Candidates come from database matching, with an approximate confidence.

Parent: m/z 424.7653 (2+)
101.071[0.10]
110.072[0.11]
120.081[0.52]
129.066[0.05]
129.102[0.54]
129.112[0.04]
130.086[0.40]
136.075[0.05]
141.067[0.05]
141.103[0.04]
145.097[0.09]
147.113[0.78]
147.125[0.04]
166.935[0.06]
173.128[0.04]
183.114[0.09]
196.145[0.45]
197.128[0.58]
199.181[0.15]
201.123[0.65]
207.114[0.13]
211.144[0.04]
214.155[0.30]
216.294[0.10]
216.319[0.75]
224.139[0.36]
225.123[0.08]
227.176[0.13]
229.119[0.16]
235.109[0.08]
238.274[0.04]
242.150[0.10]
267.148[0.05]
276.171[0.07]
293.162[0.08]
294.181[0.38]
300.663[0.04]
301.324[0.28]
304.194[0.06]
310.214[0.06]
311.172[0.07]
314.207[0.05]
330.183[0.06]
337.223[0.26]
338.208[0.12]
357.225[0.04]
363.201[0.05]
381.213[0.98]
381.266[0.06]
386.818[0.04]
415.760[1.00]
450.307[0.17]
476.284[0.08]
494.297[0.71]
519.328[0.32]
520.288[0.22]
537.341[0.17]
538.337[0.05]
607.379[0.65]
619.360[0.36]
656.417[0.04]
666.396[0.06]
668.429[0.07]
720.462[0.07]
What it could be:
1. QLLLSFK (confidence 95%)
PTMs: none
Elemental formula: C41H69N9O10
Calculated monoisotopic mass: 847.5167 Da
Backbone bonds with an ion: 6 of 6
Precursor neutral mass: 847.516 Da
Ion assignments: 147.113 = y1+, 294.181 = y2+, 381.213 = y3+, 494.297 = y4+, 607.379 = y5+, 304.194 = y5++, 720.462 = y6+, 242.150 = b2+, 129.102 = y1-H2O+, 130.086 = y1-NH3+, 276.171 = y2-H2O+, 363.201 = y3-H2O+, 476.284 = y4-H2O+, 224.139 = b2-H2O+, 225.123 = b2-NH3+, 337.223 = b3-H2O+, 338.208 = b3-NH3+, 450.307 = b4-H2O+, 537.341 = b5-H2O+, 101.071 = a1+, 214.155 = a2+, 415.760 = precursor-H2O++, 173.128 = int LS-CO, 183.114 = int LS-H2O, 199.181 = int LL-CO, 201.123 = int LS, 207.114 = int SF-CO, 227.176 = int LL, 235.109 = int SF, 314.207 = int LLS, 120.081 = imm. F

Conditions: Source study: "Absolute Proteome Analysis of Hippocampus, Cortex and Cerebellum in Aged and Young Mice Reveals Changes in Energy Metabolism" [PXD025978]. The sample material stems from Mus musculus. Sample conditions: strain: C57BL/10J; extract: SDS lysate, MED FASP LysC and trypsin digest. Cleavage enzyme: trypsin. Instrument: Q Exactive HF, HCD.